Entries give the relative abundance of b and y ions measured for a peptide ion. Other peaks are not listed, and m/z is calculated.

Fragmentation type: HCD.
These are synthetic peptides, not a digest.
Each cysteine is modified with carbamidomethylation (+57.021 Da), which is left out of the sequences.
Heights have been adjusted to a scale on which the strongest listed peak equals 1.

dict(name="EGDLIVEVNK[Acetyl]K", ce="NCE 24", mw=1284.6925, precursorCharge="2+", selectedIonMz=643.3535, data=[(147.113,0.02,"y1"),(302.098,0.16,"b3"),(317.218,0.03,"y2"),(415.182,0.19,"b4"),(431.261,0.12,"y3"),(436.266,0.01,"y7^2+"),(528.266,0.19,"b5"),(530.330,0.14,"y4"),(627.335,0.07,"b6"),(659.372,0.38,"y5"),(756.377,0.03,"b7"),(758.441,1.00,"y6"),(855.446,0.02,"b8"),(871.525,0.32,"y7"),(984.609,0.05,"y8"),(1099.636,0.02,"y9")])

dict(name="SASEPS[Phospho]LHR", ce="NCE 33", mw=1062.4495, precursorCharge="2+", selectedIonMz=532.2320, data=[(159.076,1.00,"b2"),(175.119,0.26,"y1"),(246.108,0.50,"b3"),(312.178,0.18,"y2"),(345.160,0.58,"y5^2+"),(375.151,0.11,"b4"),(425.262,0.11,"y3"),(453.197,0.08,"y7^2+"),(488.716,0.02,"y8^2+"),(689.313,0.47,"y5"),(818.356,0.05,"y6"),(905.388,0.39,"y7")])

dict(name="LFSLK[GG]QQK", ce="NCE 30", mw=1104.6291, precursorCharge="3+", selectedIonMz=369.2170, data=[(147.113,0.22,"y1"),(261.160,1.00,"b2"),(275.171,0.07,"y2"),(348.192,0.10,"b3"),(379.730,0.04,"y5^2+"),(403.230,0.20,"y3"),(423.246,0.07,"y6^2+"),(645.368,0.85,"y4"),(758.452,0.22,"y5"),(845.484,0.20,"y6")])

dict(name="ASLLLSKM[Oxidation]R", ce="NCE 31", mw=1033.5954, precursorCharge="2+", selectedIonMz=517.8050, data=[(159.076,0.10,"b2"),(175.119,0.08,"y1"),(272.160,0.32,"b3"),(322.154,0.05,"y2"),(325.686,0.11,"y5^2+"),(382.228,0.31,"y6^2+"),(385.245,0.25,"b4"),(438.770,0.32,"y7^2+"),(450.249,0.08,"y3"),(482.286,0.22,"y8^2+"),(498.329,0.03,"b5"),(537.281,0.71,"y4"),(650.365,1.00,"y5"),(763.449,0.47,"y6"),(876.534,0.09,"y7")])

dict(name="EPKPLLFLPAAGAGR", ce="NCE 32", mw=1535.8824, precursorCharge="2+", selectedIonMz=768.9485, data=[(175.119,0.02,"y1"),(227.103,0.02,"b2"),(232.140,0.01,"y2"),(355.198,0.04,"b3"),(360.199,0.03,"y4"),(431.236,0.02,"y5"),(452.250,0.01,"b4"),(502.273,0.02,"y6"),(565.334,0.01,"b5"),(591.853,0.05,"y12^2+"),(599.326,0.48,"y7"),(655.901,0.21,"y13^2+"),(678.419,0.01,"b6"),(704.427,0.03,"y14^2+"),(712.410,0.24,"y8"),(859.478,0.53,"y9"),(972.562,0.32,"y10"),(1085.647,0.10,"y11"),(1182.699,1.00,"y12"),(1310.794,0.06,"y13")])

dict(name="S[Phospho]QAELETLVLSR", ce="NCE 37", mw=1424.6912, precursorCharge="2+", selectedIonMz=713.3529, data=[(175.119,0.23,"y1"),(262.151,0.19,"y2"),(296.064,0.17,"b2"),(367.101,0.13,"b3"),(375.235,0.29,"y3"),(474.303,0.26,"y4"),(587.388,0.13,"y5"),(688.435,0.52,"y6"),(817.478,0.71,"y7"),(930.562,0.77,"y8"),(1059.604,1.00,"y9"),(1130.642,0.46,"y10")])

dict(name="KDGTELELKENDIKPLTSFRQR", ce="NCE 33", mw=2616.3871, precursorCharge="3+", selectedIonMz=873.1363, data=[(175.119,0.33,"y1"),(244.129,0.15,"b2"),(301.151,0.07,"b3"),(303.178,0.04,"y2"),(347.193,0.04,"y5^2+"),(502.785,0.67,"y8^2+"),(531.241,0.11,"b5"),(566.833,0.15,"y9^2+"),(623.375,0.59,"y10^2+"),(644.325,0.11,"b6"),(686.833,0.11,"b12^2+"),(737.910,0.26,"y12^2+"),(773.368,0.15,"b7"),(794.427,0.15,"y6"),(802.431,0.30,"y13^2+"),(866.479,0.56,"y14^2+"),(886.452,0.15,"b8"),(923.021,0.59,"y15^2+"),(987.542,1.00,"y16^2+"),(1004.564,0.37,"y8"),(1014.547,0.07,"b9"),(1044.084,0.41,"y17^2+"),(1108.605,0.22,"y18^2+"),(1159.129,0.07,"y19^2+"),(1187.640,0.33,"y20^2+"),(1245.153,0.30,"y21^2+")])

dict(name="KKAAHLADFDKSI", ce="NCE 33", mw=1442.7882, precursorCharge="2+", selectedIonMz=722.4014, data=[(110.071,0.41,"imm(H)"),(132.102,0.22,"y1"),(219.134,0.33,"y2"),(257.197,0.22,"b2"),(328.234,0.15,"b3"),(347.229,0.22,"y3"),(399.271,0.19,"b4"),(462.256,0.19,"y4"),(536.330,0.44,"b5"),(549.291,0.33,"b10^2+"),(609.324,0.19,"y5"),(613.338,0.48,"b11^2+"),(649.414,0.52,"b6"),(656.854,0.74,"b12^2+"),(720.452,0.22,"b7"),(724.351,0.15,"y6"),(795.388,0.22,"y7"),(835.478,0.33,"b8"),(982.547,0.22,"b9"),(1045.531,0.26,"y9"),(1097.574,1.00,"b10"),(1187.605,0.22,"y11")])